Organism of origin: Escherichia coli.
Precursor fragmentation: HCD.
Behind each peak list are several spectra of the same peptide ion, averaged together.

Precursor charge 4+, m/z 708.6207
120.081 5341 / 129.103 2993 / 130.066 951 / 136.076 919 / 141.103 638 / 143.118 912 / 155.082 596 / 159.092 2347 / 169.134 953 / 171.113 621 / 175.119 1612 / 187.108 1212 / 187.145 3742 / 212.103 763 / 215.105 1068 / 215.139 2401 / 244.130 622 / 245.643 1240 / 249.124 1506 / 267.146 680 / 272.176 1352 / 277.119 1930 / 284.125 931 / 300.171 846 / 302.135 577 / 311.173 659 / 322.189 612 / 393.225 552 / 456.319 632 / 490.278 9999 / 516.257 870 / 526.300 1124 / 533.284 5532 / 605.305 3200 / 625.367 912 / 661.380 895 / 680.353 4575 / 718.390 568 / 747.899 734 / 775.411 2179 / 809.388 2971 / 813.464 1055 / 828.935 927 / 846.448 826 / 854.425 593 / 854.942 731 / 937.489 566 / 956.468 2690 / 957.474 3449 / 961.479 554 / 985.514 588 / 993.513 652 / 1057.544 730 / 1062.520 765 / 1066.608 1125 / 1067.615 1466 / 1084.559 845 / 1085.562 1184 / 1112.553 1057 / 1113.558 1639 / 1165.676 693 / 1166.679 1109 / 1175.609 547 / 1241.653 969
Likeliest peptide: KSPNVVC(+57.02)SLESVDKLITDAGIDPAFR (99%)
Monoisotopic mass: 2830.4535 Da
Matched intensity: 37%
Bond coverage: 14 of 25
Protein match: Glucitol operon repressor (srlR, P15082)
Taxon: Escherichia coli
Order taken from the database: K1-V5, C7-L9, E10-L15
Interpreted peaks: 490.278: y4+, 120.081: Imm-F, 605.305: y5+, 775.411: y7+, 175.119: y1+, 245.643: y4++, 526.300: b5+, 284.125: int(DPA), 828.935: b15++, 625.367: b6+, 846.448: y8+, 1062.520: y10+, 1057.544: b20++, 311.173: int(PNV), 993.513: b18++, 456.319: int(KLIT), 322.189: y2+, 854.425: b8-H2O+, 985.514: b9+, 302.135: int(SVD), 718.390: y6+, 961.479: y9+, 393.225: y3+, 1175.609: y11+